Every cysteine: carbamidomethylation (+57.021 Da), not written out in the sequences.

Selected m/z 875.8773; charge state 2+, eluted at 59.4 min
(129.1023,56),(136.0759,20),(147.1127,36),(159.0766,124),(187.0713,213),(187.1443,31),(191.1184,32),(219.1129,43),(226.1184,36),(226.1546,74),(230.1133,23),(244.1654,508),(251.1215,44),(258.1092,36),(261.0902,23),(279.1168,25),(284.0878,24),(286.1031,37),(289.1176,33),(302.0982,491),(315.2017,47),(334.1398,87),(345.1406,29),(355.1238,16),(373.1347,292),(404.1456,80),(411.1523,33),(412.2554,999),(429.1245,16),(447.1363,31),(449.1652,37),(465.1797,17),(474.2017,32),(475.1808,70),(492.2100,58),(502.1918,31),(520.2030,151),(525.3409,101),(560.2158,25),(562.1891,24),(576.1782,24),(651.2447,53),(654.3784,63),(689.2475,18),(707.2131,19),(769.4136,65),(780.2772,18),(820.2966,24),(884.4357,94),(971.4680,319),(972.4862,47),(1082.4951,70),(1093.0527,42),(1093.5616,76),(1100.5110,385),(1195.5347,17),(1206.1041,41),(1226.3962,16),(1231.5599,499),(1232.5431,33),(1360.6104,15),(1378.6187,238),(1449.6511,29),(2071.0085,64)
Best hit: DADAFMESDDEIPAPK (99%)
Modifications: none
Molecular formula: C74H111N17O30S
Backbone bonds with an ion: 14 of 15
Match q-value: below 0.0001
Protein's organism: Sordaria macrospora
Neutral mass: 1749.740 Da
Annotation:
129.1023  y1-H2O
147.1127  y1
159.0766  a2
187.0713  b2
191.1184  internal AF-CO
219.1129  internal AF
226.1546  y2-H2O
244.1654  y2
251.1215  internal FM-CO
258.1092  internal ADA
261.0902  internal ME
279.1168  internal FM
284.0878  b3-H2O
302.0982  b3
315.2017  y3
334.1398  internal DAF
345.1406  a4
355.1238  b4-H2O
373.1347  b4
412.2554  y4
447.1363  internal ESDD
465.1797  internal DAFM
492.2100  a5
502.1918  b5-H2O
520.2030  b5
525.3409  y5
651.2447  b6
654.3784  y6
769.4136  y7
884.4357  y8
971.4680  y9
1082.4951  y10-H2O
1100.5110  y10
1231.5599  y11
1360.6104  y12-H2O
1378.6187  y12
1449.6511  y13

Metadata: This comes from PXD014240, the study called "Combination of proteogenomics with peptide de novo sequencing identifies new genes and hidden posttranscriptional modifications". Source organism: Sordaria macrospora. Digest: trypsin.